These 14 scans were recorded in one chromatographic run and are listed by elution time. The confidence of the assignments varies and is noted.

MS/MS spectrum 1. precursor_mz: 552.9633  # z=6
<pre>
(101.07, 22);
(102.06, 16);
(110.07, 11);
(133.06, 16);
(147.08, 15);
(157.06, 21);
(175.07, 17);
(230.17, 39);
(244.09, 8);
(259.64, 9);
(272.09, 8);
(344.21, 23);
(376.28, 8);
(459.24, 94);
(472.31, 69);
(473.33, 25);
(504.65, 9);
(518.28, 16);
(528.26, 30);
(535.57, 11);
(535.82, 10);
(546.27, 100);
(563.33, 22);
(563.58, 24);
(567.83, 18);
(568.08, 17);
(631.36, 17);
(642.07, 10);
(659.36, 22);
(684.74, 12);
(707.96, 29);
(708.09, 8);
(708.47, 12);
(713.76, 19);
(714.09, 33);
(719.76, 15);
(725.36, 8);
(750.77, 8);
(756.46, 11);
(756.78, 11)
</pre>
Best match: (+229.16)-NDSLSSDQSESVRPS(+79.97)PPK(+229.16)PHRPK(+229.16)
Confidence: low
Other candidates: (+229.16)-NDSLSS(+79.97)DQSESVRPSPPK(+229.16)PHRPK(+229.16), very low; (+229.16)-NDSLSSDQSES(+79.97)VRPSPPK(+229.16)PHRPK(+229.16), very low; (+229.16)-NDSLS(+79.97)SDQSESVRPSPPK(+229.16)PHRPK(+229.16), very low
These differ only in where the modification sits.
Labelled peaks, assuming the first: b3 (546.27), b2 (459.24), y8^3 (472.31), intact tag (230.17), b3-H2O (528.26), y8^2 (707.96), y2 (473.33), b1 (344.21), immonium Q (101.07), b4 (659.36), int SS-H2O (157.06), int SS (175.07), a4 (631.36), a3 (518.28), immonium E (102.06), int SS-CO (147.08), immonium H (110.07), y1 (376.28), int DQ (244.09)

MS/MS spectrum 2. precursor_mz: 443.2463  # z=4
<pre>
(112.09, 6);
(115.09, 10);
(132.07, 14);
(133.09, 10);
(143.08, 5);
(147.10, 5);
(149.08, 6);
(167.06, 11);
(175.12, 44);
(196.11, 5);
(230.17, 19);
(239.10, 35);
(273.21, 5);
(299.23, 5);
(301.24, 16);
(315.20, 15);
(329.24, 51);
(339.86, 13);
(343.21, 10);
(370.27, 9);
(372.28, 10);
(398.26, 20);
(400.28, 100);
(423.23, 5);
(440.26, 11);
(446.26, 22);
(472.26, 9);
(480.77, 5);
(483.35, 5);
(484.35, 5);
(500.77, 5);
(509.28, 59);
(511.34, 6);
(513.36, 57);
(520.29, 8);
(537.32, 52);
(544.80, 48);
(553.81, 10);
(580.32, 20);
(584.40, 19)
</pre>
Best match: (+229.16)-VALAAGS(+79.97)PTRPPPAR
Confidence: high
Bonds covered: 9 of 14
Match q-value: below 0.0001
Order taken from the database: A5-S7, P8-R10, P13-A14
Labelled peaks: b2 (400.28), y10-H3PO4^2 (509.28), b3 (513.36), y5 (537.32), b1 (329.24), y11-H3PO4^2 (544.80), y1 (175.12), y8^2 (446.26), y12-H3PO4^2 (580.32), intact tag (230.17), b4 (584.40), a1 (301.24), y4 (440.26), int AA-CO (115.09), a2 (372.28), y3 (343.21), y5-NH3 (520.29), immonium R-NH3 (112.09), int AA (143.08), y4-NH3 (423.23), y9-H3PO4^2 (480.77)

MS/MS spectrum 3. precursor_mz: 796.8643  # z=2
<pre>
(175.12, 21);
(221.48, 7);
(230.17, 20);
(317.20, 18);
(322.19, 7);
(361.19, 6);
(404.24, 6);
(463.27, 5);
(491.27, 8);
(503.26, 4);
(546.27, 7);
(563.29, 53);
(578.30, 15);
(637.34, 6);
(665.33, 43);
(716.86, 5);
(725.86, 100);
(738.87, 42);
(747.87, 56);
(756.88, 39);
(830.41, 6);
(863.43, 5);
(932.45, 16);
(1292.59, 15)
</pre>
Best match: (+229.16)-SSSSSPTS(+79.97)PGSFR
Confidence: high
Bonds covered: 9 of 12
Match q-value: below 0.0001
Order taken from the database: P6-T7, P9-S11
Labelled peaks: precursor-H3PO4^2 (747.87), y5 (563.29), b5 (665.33), y1 (175.12), intact tag (230.17), b1 (317.20), b8-H3PO4 (932.45), b4 (578.30), b3 (491.27), y2 (322.19), y5-NH3 (546.27), a5 (637.34), y8-H3PO4 (830.41), b2 (404.24), b7 (863.43), a3 (463.27)

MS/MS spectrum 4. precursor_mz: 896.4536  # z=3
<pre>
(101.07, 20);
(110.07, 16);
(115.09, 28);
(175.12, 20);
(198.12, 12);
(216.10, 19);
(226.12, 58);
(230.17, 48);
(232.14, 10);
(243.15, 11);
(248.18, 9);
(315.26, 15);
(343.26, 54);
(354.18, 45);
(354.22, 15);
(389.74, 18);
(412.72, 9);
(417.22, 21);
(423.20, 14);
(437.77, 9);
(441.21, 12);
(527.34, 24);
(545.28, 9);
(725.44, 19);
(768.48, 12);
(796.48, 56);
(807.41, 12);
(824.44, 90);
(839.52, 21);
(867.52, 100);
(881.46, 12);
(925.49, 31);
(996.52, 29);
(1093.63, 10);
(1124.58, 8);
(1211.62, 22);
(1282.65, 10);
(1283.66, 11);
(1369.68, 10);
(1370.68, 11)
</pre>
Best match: (+229.16)-LPSPTAAPQQSASQATPVT(+79.97)QGQGR
Confidence: high
Bonds covered: 9 of 23
Order taken from the database: P2-S3, P4-T5, P8-T19, G21-Q22
Labelled peaks: b7 (867.52), y8-H3PO4 (824.44), int PQ (226.12), b6 (796.48), b1 (343.26), intact tag (230.17), int PQQ (354.18), y9-H3PO4 (925.49), y10-H3PO4 (996.52), b3 (527.34), y12-H3PO4 (1211.62), a7 (839.52), y4 (417.22), y1 (175.12), immonium Q (101.07), int QS (216.10), b5 (725.44), a1 (315.26), int PQQS (441.21), a6 (768.48), int PQ-CO (198.12), y13-H3PO4 M+1 (1283.66), y14-H3PO4 M+1 (1370.68), y14-H3PO4 (1369.68), y13-H3PO4 (1282.65), y2 (232.14), y5 (545.28), y8-H3PO4^2 (412.72), y11-H3PO4 (1124.58)

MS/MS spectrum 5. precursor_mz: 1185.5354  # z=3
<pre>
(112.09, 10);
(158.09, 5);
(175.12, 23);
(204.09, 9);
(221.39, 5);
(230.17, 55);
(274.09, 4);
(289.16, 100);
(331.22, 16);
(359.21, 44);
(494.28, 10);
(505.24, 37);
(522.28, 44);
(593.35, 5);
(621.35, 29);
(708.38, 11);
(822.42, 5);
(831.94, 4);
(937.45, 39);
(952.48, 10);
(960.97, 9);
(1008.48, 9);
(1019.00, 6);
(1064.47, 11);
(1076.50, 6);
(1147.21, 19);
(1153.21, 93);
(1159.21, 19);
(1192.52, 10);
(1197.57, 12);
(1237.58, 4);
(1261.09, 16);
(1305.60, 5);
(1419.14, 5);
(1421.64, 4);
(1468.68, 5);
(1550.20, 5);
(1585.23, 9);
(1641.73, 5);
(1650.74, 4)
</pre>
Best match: (+229.16)-EYVSNDATQS(+79.97)DDEEK(+229.16)LQSQQTDTDGGR
Confidence: low
Other candidates: (+229.16)-EYVSNDAT(+79.97)QSDDEEK(+229.16)LQSQQTDTDGGR, very low
These differ only in where the modification sits.
Labelled peaks, assuming the first: y3 (289.16), intact tag (230.17), b1 (359.21), b2 (522.28), b6 (937.45), y5 (505.24), b3 (621.35), y1 (175.12), a1 (331.22), b4 (708.38), y10 (1064.47), immonium R-NH3 (112.09), y11 (1192.52), y15-NH3^2 (952.48), a2 (494.28), b7 (1008.48), y15^2 (960.97), b15-H3PO4^2 (1076.50), a3 (593.35), y1-NH3 (158.09), y12 (1305.60), b5 (822.42), b9 (1237.58), y13^2 (831.94), b11-H3PO4 (1421.64)

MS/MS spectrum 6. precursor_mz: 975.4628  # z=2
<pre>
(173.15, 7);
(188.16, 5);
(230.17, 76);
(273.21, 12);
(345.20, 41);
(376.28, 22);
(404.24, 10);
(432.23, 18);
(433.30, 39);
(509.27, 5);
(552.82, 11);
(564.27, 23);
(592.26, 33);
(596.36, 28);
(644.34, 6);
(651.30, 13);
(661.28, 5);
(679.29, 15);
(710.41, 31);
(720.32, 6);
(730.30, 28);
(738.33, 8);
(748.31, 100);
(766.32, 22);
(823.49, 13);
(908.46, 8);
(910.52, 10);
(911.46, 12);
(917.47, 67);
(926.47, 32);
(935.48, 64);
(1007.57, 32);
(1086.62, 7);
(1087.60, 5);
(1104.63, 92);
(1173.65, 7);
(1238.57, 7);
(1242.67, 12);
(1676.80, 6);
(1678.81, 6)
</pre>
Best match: (+229.16)-DSC(+57.02)SS(+79.97)PPSLNYGK(+229.16)
Confidence: high
Bonds covered: 12 of 12
Order taken from the database: none
Labelled peaks: b5-H3PO4 (748.31), y8 (1104.63), intact tag (230.17), b1 (345.20), y2 (433.30), b3 (592.26), precursor-H3PO4^2 (926.47), y7 (1007.57), y4 (710.41), y3 (596.36), a3 (564.27), y1 (376.28), b2 (432.23), b4 (679.29), a4 (651.30), y5 (823.49), y8^2 (552.82), y6 (910.52), a2 (404.24), y8-H2O (1086.62), y9-H3PO4 (1173.65), y8-NH3 (1087.60), int PPSLN (509.27), b4-H2O (661.28)

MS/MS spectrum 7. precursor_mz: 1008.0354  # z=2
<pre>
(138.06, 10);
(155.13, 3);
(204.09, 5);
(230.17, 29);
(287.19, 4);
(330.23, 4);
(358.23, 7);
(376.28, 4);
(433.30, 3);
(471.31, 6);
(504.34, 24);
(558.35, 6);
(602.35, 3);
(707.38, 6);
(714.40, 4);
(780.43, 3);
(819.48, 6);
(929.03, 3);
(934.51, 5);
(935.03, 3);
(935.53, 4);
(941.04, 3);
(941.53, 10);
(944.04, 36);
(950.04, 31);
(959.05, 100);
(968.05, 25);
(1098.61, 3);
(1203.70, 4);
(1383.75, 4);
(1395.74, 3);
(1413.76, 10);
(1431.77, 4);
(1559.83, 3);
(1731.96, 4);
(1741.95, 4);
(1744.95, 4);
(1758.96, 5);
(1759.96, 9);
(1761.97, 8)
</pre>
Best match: (+229.16)-GALSSS(+79.97)LRDLSDAGK(+229.16)
Confidence: low
Other candidates: (+229.16)-GALSS(+79.97)SLRDLSDAGK(+229.16), low
These differ only in where the modification sits.
Labelled peaks, assuming the first: precursor-H3PO4^2 (959.05), intact tag (230.17), y3 (504.34), b12-H3PO4 (1413.76), b2 (358.23), b3 (471.31), b12-H3PO4^2 (707.38), y6 (819.48), b4 (558.35), y7 (934.51), y1 (376.28), y9 (1203.70), b6-H3PO4 (714.40), a2 (330.23), b1 (287.19), y9^2 (602.35), y2 (433.30), b9-H3PO4 (1098.61)

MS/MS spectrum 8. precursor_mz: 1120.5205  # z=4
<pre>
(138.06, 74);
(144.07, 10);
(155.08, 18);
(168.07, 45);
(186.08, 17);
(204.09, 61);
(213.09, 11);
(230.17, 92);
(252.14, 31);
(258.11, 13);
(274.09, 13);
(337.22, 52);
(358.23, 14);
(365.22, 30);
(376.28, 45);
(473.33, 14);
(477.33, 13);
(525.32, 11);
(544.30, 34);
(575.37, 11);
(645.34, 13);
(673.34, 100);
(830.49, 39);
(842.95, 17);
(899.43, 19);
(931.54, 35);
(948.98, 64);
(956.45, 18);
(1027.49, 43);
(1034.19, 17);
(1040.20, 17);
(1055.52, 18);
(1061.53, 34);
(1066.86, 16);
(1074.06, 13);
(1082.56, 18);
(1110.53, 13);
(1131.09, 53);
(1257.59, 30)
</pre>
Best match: (+229.16)-QGEEPEGATESTGNQESC(+57.02)PPGIPDTGSAS(+79.97)RPDTPGTAQK(+229.16)
Confidence: very low
Other candidates: (+229.16)-QGEEPEGATESTGNQESC(+57.02)PPGIPDTGS(+79.97)ASRPDTPGTAQK(+229.16), very low; (+229.16)-QGEEPEGATESTGNQESC(+57.02)PPGIPDT(+79.97)GSASRPDTPGTAQK(+229.16), very low; (+229.16)-QGEEPEGATESTGNQESC(+57.02)PPGIPDTGSASRPDT(+79.97)PGTAQK(+229.16), very low
These differ only in where the modification sits.
Labelled peaks, assuming the first: b4 (673.34), intact tag (230.17), y17-H3PO4^2 (948.98), y21-H3PO4^2 (1131.09), y1 (376.28), b8 (1027.49), y6 (830.49), y7 (931.54), b3 (544.30), int PPG (252.14), int PPGI (365.22), b10 (1257.59), b6 (899.43), int PG (155.08), b7 (956.45), y20-H3PO4^2 (1082.56), y15-H3PO4^2 (842.95), b1 (358.23), int QE (258.11), b9-H2O (1110.53), a4 (645.34), int PD (213.09), y3 (575.37)

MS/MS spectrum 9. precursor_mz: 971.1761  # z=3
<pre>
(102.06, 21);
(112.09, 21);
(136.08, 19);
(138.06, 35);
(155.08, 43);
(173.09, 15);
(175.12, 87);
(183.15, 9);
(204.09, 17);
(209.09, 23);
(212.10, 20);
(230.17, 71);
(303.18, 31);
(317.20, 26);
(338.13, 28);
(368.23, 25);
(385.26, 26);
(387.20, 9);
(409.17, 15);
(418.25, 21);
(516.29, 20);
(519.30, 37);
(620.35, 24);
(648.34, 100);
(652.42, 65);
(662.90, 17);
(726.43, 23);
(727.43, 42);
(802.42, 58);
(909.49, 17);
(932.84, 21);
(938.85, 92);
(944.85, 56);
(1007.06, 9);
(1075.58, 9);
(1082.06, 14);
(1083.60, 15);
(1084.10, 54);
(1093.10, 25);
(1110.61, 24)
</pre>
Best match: (+229.16)-STTEPGPPGYSVSPPVPGRS(+79.97)PGLPIR
Confidence: fairly high
Bonds covered: 8 of 25
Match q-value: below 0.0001
Order taken from the database: P5-G6, P7-S20, P21-L23, P24-I25
Labelled peaks: b4 (648.34), y1 (175.12), intact tag (230.17), y6 (652.42), b6 (802.42), b3 (519.30), b1 (317.20), y3 (385.26), y3-NH3 (368.23), a4 (620.35), immonium R-NH3 (112.09), b2 (418.25), immonium E (102.06), immonium Y (136.08), y13-H3PO4^2 (662.90), y22-H3PO4^2 (1083.60)

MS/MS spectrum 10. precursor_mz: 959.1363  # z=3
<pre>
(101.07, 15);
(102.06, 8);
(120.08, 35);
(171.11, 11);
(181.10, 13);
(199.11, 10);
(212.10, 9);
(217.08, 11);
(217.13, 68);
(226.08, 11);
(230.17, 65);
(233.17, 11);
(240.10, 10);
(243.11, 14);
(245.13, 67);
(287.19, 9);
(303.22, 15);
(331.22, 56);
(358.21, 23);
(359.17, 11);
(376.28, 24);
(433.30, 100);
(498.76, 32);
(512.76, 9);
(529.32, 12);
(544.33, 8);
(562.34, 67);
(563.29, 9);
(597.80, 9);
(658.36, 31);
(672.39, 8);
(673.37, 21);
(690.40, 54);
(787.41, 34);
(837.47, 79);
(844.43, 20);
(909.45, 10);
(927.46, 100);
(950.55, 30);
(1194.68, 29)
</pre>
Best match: (+229.16)-TPTEEGT(+79.97)PTSEQNPFLFQEGK(+229.16)
Confidence: high
Bonds covered: 12 of 20
Order taken from the database: P2-T3, T7-N13, P14-F15
Labelled peaks: y2 (433.30), b7-H3PO4 (927.46), y5 (837.47), int PF-CO (217.13), int PF (245.13), y3 (562.34), intact tag (230.17), b1 (331.22), y4 (690.40), immonium F (120.08), b5 (787.41), b4 (658.36), y6 (950.55), y8 (1194.68), y1 (376.28), int PFL (358.21), y4-NH3 (673.37), b6 (844.43), immonium Q (101.07), a1 (303.22), int QN (243.11), int PT-H2O (181.10), b3 (529.32), int PT-CO (171.11), int NPF (359.17), int SE (217.08), int PT (199.11), int NP (212.10), y4-H2O (672.39), y3-H2O (544.33), immonium E (102.06)

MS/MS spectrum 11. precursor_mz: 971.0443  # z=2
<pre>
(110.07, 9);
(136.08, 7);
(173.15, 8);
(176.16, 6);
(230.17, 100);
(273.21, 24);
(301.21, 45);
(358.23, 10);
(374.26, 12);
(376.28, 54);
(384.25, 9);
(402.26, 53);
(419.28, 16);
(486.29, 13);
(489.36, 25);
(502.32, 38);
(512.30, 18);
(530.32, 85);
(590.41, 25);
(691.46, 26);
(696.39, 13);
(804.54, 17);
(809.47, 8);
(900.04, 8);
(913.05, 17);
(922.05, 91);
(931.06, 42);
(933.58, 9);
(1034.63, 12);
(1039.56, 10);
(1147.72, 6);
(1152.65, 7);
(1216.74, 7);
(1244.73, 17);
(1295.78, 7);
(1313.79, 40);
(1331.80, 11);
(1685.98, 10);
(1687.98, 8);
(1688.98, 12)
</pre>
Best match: (+229.16)-ATQPS(+79.97)LTELTTLK(+229.16)
Confidence: high
Bonds covered: 11 of 12
Order taken from the database: P4-S5
Labelled peaks: intact tag (230.17), precursor-H3PO4^2 (922.05), b3 (530.32), y1 (376.28), b2 (402.26), b1 (301.21), y10-H3PO4 (1313.79), a3 (502.32), y4 (691.46), y2 (489.36), y3 (590.41), a1 (273.21), b3-H2O (512.30), y5 (804.54), b5-H3PO4 (696.39), a2 (374.26), y7 (1034.63), b8-H3PO4 (1039.56), y6 (933.58), b2-H2O (384.25), b6-H3PO4 (809.47), b9-H3PO4 (1152.65), y9-H3PO4 (1216.74), y8 (1147.72)

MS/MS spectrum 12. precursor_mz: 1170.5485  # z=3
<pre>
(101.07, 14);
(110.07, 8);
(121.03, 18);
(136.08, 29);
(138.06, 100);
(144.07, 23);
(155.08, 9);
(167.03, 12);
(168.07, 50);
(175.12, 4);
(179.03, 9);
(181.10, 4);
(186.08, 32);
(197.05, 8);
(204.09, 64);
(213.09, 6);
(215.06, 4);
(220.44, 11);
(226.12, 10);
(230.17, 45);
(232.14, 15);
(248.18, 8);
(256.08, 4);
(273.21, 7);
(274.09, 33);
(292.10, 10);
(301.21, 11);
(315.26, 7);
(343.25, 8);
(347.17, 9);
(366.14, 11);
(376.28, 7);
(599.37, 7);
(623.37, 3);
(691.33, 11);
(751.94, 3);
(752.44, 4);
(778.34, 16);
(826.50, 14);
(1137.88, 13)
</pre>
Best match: (+229.16)-LGAGALNPGS(+79.97)YASLEDTSDK(+229.16)MDGTASDDGR
Confidence: very low
Other candidates: (+229.16)-LGAGALNPGSYAS(+79.97)LEDTSDK(+229.16)MDGTASDDGR, very low; (+229.16)-LGAGALNPGSYASLEDTS(+79.97)DK(+229.16)MDGTASDDGR, very low; (+229.16)-LGAGALNPGSYASLEDT(+79.97)SDK(+229.16)MDGTASDDGR, very low
These differ only in where the modification sits.
Labelled peaks, assuming the first: intact tag (230.17), immonium Y (136.08), y8 (778.34), y2 (232.14), b7 (826.50), precursor-H3PO4^3 (1137.88), y11^2 (691.33), y3 (347.17), b1 (343.25), b5 (599.37), a1 (315.26), y1 (175.12)

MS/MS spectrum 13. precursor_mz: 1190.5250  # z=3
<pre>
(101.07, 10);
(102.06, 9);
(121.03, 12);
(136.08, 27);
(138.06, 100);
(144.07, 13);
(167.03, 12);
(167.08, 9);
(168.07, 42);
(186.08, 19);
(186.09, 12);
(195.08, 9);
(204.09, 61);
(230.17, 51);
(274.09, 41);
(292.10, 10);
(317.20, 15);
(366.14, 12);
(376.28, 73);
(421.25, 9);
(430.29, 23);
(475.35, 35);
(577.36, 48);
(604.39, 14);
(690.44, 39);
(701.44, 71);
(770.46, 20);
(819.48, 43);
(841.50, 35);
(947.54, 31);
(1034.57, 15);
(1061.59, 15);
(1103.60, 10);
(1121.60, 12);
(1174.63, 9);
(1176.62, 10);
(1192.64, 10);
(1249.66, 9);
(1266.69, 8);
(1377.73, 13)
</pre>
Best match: (+229.16)-SLFLEQSSAGQYTNS(+79.97)DEEDGYAS(+79.97)PEVK(+229.16)
Confidence: low
Other candidates: (+229.16)-SLFLEQSSAGQYT(+79.97)NSDEEDGYAS(+79.97)PEVK(+229.16), very low; (+229.16)-SLFLEQSSAGQY(+79.97)TNSDEEDGYAS(+79.97)PEVK(+229.16), very low
These differ only in where the modification sits.
Labelled peaks, assuming the first: y1 (376.28), y4 (701.44), intact tag (230.17), b3 (577.36), b5 (819.48), b4 (690.44), y2 (475.35), y6-H3PO4 (841.50), b6 (947.54), immonium Y (136.08), b2 (430.29), y5-H3PO4 (770.46), b7 (1034.57), b1 (317.20), y8-H3PO4 (1061.59), y3 (604.39), b11 (1377.73), int GQ (186.09), b8 (1121.60), b9 (1192.64), b8-H2O (1103.60), immonium Q (101.07), y9-H3PO4 (1176.62), b10 (1249.66), b9-H2O (1174.63), y6-H3PO4^2 (421.25), immonium E (102.06)

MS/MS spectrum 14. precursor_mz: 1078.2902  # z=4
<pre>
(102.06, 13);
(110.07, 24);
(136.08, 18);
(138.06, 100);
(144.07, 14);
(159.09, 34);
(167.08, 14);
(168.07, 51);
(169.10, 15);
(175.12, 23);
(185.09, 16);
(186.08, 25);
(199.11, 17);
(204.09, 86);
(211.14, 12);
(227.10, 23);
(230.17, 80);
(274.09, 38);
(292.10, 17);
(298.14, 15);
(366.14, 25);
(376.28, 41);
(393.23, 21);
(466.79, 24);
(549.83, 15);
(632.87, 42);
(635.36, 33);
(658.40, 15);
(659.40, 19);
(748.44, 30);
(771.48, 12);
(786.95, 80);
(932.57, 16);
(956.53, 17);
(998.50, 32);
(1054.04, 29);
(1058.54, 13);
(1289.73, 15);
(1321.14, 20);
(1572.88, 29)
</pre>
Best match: (+229.16)-YLELPPRPS(+79.97)PESSESDWETLDPSVLEDASLK(+229.16)ER
Confidence: fairly high
Bonds covered: 8 of 32
Order taken from the database: L2-E3, P5-R7, P8-D21, P22-V24, L25-D27, A28-E32
Labelled peaks: y12^2 (786.95), intact tag (230.17), b9-H3PO4^2 (632.87), immonium W (159.09), b3 (635.36), b16-H3PO4^2 (998.50), b4 (748.44), y12 (1572.88), y6^2 (466.79), y1 (175.12), b1 (393.23), immonium Y (136.08), y6 (932.57), b7^2 (549.83), y9 (1289.73), immonium E (102.06)

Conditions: Sample organism: Mus musculus. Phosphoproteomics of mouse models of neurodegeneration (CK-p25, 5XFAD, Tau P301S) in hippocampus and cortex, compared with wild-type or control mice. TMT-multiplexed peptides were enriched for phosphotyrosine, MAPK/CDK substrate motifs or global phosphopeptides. The sample: method: TMT labelled, phosphopeptide enrichment, LC-MS/MS. Digestion: trypsin. The experiment used HCD for fragmentation.